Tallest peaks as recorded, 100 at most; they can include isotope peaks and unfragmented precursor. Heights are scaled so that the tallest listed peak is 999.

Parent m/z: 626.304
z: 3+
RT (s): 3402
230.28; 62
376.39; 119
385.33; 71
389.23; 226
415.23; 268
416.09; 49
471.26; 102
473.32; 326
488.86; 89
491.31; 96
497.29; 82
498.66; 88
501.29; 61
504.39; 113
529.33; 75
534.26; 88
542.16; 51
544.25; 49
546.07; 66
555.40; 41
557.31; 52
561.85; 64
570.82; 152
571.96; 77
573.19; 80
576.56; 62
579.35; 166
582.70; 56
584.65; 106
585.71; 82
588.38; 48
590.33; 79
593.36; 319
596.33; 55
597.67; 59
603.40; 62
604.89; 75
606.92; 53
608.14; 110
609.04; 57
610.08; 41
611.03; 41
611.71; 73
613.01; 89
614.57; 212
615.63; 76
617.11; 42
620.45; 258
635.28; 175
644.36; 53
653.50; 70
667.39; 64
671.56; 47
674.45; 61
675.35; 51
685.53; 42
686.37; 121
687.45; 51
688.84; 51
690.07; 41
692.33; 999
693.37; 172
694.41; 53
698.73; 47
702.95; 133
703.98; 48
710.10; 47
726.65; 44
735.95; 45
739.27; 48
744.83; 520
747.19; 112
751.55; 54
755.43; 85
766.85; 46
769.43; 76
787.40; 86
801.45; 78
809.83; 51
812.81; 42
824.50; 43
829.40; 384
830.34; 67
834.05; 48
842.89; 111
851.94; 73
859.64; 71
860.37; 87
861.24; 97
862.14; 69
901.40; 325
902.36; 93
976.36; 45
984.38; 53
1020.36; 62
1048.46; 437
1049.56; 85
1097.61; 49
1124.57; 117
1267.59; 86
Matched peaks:
389.23 y3
504.39 y4
635.28 y5
692.33 y6
829.40 y7
415.23 y7++
976.36 y8
488.86 y8++
596.33 y10++
766.85 y12++
573.19 b2
686.37 b3
787.40 b4
901.40 b5
1048.46 b6
593.36 b7++
744.83 b10++
801.45 b11++
851.94 b12++
613.01 b8-H2O++
842.89 b12-H2O++
620.45 precursor-H2O+++
693.37 y6 13C
830.34 y7 13C
902.36 b5 13C
1049.56 b6 13C
Putative IDs:
- (+229.16)-N(+0.98)C(+125.05)LTNFHGMDLTR | confident
Modifications: a TMT 6/10/11-plex tag on the N-terminus, deamidation on N1 and N-ethylmaleimide on C2
Formula: C77[13C]4H126N21[15N]O25S2
Monoisotopic mass: 1875.8810 Da
Neutral mass: 1875.890 Da

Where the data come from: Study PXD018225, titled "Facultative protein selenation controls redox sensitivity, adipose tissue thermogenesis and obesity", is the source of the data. Sample species: Mus musculus. Protease for the digest: trypsin. The measurements used LTQ Orbitrap Velos as the mass spectrometer and CID for fragmentation. Fragment m/z values are accurate only to about 0.5.